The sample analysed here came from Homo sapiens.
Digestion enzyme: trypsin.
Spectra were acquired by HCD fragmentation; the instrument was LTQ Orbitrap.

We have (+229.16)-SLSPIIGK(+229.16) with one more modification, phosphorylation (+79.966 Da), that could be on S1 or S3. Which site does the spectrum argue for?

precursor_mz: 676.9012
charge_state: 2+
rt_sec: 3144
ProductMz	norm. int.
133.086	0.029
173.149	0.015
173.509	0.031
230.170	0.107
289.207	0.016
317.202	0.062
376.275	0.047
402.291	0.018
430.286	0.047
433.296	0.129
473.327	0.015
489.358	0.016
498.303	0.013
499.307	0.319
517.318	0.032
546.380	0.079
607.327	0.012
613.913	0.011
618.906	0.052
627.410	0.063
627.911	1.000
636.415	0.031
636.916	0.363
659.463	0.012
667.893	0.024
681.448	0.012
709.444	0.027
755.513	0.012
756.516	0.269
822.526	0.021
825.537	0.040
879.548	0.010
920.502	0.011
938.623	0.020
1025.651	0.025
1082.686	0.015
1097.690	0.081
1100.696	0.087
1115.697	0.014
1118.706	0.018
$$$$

Position of the modification: S3. Written out: (+229.16)-SLS(+79.97)PIIGK(+229.16). What is seen for b1 at 317.202 and b2 at 430.286 fits S3 and does not fit S1.

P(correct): 99%
Labelled peaks:
230.17  tag ion
289.21  a1
317.20  b1
376.28  y1
402.29  a2
430.29  b2
433.30  y2
499.31  b3-H3PO4
546.38  y3
627.91  p-H3PO4++
659.46  y4
667.89  p-H2O++
709.44  b5-H3PO4
756.52  y5
822.53  b6-H3PO4
825.54  y6-H3PO4
879.55  b7-H3PO4
920.50  b6
938.62  y7-H3PO4